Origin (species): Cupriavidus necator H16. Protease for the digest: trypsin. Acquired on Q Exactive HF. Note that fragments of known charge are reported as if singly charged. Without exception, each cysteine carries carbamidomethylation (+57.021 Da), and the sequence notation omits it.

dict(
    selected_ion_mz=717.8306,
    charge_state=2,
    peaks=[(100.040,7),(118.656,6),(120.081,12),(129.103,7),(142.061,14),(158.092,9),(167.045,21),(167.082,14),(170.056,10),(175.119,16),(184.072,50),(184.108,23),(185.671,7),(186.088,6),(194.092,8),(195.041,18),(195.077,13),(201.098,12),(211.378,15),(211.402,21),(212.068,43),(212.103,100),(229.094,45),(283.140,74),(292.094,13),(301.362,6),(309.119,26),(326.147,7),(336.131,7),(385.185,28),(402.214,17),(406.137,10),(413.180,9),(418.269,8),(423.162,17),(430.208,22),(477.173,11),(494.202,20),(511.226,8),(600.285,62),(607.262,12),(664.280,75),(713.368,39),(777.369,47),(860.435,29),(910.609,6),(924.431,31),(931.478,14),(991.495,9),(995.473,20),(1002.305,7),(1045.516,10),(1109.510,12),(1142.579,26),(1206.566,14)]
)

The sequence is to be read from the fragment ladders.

The precursor sits at m/z 717.8306 with charge 2+, so the neutral mass is 1433.647 Da.

Series: y; read from: C-terminus; start: water plus a proton (19.018):
y1 175.119: +156.101 = R
y ion 607.262: +432.143 = a stretch that the mass alone does not identify
y ion 664.280: +57.018 = G
y ion 777.369: +113.089 = L/I
y ion 924.431: +147.062 = F
y ion 995.473: +71.042 = A
y ion 1109.510: +114.037 = N
y ion 1206.566: +97.056 = P
Final y -> MH+: 228.09 = a mass that would fit M + P, or N + N

b ladder, read from the N-terminal end, beginning with a proton (1.007):
b2 229.094: +228.087 = a mass that would fit M + P, or N + N
b3 326.147: +97.053 = P
b5 511.226: +185.079 = a mass that would fit A + N, or G + Q

These singly charged ions give only part of the sequence: [228.087]PNAFLG[432.143]R. L = Leu or Ile.

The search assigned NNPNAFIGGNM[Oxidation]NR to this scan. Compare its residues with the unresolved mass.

NN accounts for the 228.087 gap (calc. 228.086).
GNM[Oxidation]N accounts for the 432.143 gap (calc. 432.143).
The whole peptide comes to 1433.647 Da, against 1433.647 measured.

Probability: 99%
Annotated peaks: 664.280 (y6+); 283.140 (int(PNA)); 600.285 (y6-CH4SO+); 777.369 (y7+); 229.094 (b2+); 212.068 (b2-NH3+); 713.368 (y7-CH4SO+); 924.431 (y8+); 860.435 (y8-CH4SO+); 309.119 (b3-NH3+); 430.208 (int(PNAF)); 494.202 (b5-NH3+); 995.473 (y9+); 423.162 (b4-NH3+); 175.119 (y1+); 1206.566 (y11+); 931.478 (y9-CH4SO+); 1109.510 (y10+); 120.081 (F immonium); 607.262 (y5+); 201.098 (a2+); 1045.516 (y10-CH4SO+); 158.092 (y1-NH3+); 511.226 (b5+); 326.147 (b3+)